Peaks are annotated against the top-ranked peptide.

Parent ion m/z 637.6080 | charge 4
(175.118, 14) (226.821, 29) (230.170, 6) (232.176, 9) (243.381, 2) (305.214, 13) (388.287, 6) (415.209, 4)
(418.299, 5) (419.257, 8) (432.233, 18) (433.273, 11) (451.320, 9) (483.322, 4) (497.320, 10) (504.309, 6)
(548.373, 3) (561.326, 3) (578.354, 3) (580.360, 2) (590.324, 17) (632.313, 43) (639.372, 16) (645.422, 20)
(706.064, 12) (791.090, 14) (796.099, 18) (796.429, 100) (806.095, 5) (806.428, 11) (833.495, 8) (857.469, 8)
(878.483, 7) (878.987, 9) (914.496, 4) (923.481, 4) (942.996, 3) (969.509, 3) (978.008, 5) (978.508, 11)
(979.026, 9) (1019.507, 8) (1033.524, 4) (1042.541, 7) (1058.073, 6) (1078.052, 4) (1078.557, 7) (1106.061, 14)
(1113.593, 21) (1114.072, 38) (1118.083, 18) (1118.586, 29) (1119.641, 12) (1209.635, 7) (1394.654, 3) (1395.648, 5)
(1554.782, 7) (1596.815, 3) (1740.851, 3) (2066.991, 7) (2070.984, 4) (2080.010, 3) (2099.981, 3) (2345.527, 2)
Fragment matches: 175.118 (y1 +R), 432.233 (y3 +WA), 632.313 (y5 +AE), 590.324 (y7 2+ +K(+304.21)D), 1554.782 (y10 +PYD), 1058.073 (y13 2+ +AGK(+304.21)), 433.273 (b1 +(+304.21)-Q), 504.309 (b2 +A), 561.326 (b3 +G), 497.320 (b4 2+ +K(+304.21)), 639.372 (b9 3+), 706.064 (b11 3+ +AE), 415.209 (y3-NH3), 923.481 (int. PYDK(+304.21)D), 305.214 (tag ion)
Candidates, best first:
* (+304.21)-QAGK(+304.21)PYDK(+304.21)DAEWAR	99%
Mods: a TMTpro tag on the N-terminus, a TMTpro tag on K4 and a TMTpro tag on K8 | Molecular formula: C96[13C]21H182N24[15N]6O32 | Theoretical neutral mass: 2546.4063 Da | Error: -1.3 ppm | Precursor neutral mass: 2546.403 Da | Order not shown by the fragments: P5-D7, K8-D9, A10-E11, W12-A13

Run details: Digested with trypsin. Data were collected on Orbitrap Fusion Lumos.